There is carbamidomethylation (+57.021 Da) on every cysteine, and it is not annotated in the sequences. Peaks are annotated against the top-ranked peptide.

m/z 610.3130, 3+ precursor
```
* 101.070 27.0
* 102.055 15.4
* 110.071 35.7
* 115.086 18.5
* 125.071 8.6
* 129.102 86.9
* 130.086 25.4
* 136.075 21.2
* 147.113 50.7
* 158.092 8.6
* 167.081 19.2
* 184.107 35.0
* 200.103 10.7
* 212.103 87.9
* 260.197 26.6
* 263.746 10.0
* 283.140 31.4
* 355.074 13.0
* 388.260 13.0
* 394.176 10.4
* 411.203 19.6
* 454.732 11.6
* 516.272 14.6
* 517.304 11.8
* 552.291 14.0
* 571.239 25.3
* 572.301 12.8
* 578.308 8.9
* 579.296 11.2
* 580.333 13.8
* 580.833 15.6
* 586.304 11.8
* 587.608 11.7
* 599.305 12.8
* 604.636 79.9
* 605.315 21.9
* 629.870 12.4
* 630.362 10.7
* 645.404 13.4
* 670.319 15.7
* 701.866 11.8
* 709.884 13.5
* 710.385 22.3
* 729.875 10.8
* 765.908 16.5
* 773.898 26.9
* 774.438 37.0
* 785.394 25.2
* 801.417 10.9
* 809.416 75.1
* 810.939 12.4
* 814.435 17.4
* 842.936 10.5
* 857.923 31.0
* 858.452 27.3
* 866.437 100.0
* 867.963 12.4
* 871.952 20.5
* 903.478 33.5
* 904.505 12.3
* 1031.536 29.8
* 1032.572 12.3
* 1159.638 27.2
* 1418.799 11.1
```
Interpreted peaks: 101.070: immonium Q; 102.055: immonium E; 129.102: y1-H2O; 130.086: y1-NH3; 147.113: y1; 184.107: a2; 200.103: int(AQ); 212.103: b2; 260.197: y2; 283.140: b3; 388.260: y3; 394.176: b4-NH3; 411.203: b4; 516.272: y8^2; 517.304: y4; 604.636: parent-NH3^3; 773.898: y12^2; 774.438: y6; 809.416: y13^2; 857.923: y14-NH3^2; 866.437: y14^2; 903.478: y7; 1031.536: y8; 1159.638: y9
Peptide matches:
* PNAQCVKQEEKEQIK: 99%
Modifications: only the fixed ones
Elemental formula: C76H129N23O27S
Intensity explained: 60%

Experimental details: The sample material stems from Homo sapiens. Fragmentation: HCD.